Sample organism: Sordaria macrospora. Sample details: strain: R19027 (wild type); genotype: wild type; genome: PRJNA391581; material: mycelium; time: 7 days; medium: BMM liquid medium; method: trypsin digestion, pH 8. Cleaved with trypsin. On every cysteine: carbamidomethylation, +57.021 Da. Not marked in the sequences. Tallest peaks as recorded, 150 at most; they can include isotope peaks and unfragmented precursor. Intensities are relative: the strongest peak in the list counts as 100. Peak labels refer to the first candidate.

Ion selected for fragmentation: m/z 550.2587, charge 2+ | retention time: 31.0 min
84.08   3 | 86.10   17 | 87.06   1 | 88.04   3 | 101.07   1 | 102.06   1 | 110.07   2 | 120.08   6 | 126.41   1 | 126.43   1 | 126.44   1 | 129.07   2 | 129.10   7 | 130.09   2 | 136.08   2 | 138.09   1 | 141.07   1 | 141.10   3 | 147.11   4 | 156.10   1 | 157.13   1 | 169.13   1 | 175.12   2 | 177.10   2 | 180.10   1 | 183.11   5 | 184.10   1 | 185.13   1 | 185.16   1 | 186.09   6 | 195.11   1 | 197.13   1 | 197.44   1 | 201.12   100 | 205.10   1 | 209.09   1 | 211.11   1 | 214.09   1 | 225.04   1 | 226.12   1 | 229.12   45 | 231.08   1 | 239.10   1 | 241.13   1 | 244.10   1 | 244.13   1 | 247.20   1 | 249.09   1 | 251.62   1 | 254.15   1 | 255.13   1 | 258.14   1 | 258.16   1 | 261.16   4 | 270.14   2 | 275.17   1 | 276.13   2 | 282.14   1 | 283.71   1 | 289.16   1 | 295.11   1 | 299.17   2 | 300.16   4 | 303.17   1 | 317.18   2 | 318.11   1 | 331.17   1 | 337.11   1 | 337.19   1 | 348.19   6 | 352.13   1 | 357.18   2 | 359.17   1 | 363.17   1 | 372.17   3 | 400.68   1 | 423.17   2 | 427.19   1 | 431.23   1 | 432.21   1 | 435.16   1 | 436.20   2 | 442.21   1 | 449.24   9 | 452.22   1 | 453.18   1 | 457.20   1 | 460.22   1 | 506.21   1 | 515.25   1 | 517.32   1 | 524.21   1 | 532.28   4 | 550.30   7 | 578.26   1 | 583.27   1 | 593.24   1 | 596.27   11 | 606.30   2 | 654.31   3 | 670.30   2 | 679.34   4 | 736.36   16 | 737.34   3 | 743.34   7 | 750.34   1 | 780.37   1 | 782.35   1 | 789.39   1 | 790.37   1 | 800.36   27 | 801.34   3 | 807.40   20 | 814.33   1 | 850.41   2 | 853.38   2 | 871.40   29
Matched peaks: 147.11 [y1], 261.16 [y2], 348.19 [y3], 449.24 [y4], 596.27 [y5], 743.34 [y6], 372.17 [y6++], 800.36 [y7], 400.68 [y7++], 871.40 [y8], 436.20 [y8++], 229.12 [b2], 300.16 [b3], 357.18 [b4], 129.10 [y1-H2O], 130.09 [y1-NH3], 244.13 [y2-NH3], 331.17 [y3-NH3], 431.23 [y4-H2O], 432.21 [y4-NH3], 532.28 [y5-CH4SO], 578.26 [y5-H2O], 679.34 [y6-CH4SO], 363.17 [y6-H2O++], 736.36 [y7-CH4SO], 782.35 [y7-H2O], 807.40 [y8-CH4SO], 853.38 [y8-H2O], 211.11 [b2-H2O], 282.14 [b3-H2O], 88.04 [a1], 201.12 [a2], 101.07 [internal-AG-CO], 129.07 [internal-AG], 157.13 [internal-LA-CO], 177.10 [internal-GF-CO], 185.13 [internal-LA], 205.10 [internal-GF], 276.13 [internal-AGF], 295.11 [internal-FM(+15.99)], 352.13 [internal-GFM(+15.99)], 453.18 [internal-GFM(+15.99)T], 84.08 [immonium K-NH3], 86.10 [immonium L/I], 87.06 [immonium N], 120.08 [immonium F]
Best match: DLAGFM(+15.99)TSNK (prob. 0.99)
PTMs: oxidation on M6; Chemical formula: C46H74N12O17S; Theoretical neutral mass: 1098.5016 Da; Error: +1.2 ppm; Explained intensity: 81%; Bond coverage: 8 of 9; Organism: Sordaria macrospora; Measured neutral mass: 1098.503 Da; Residues the ladder does not order: D1-L2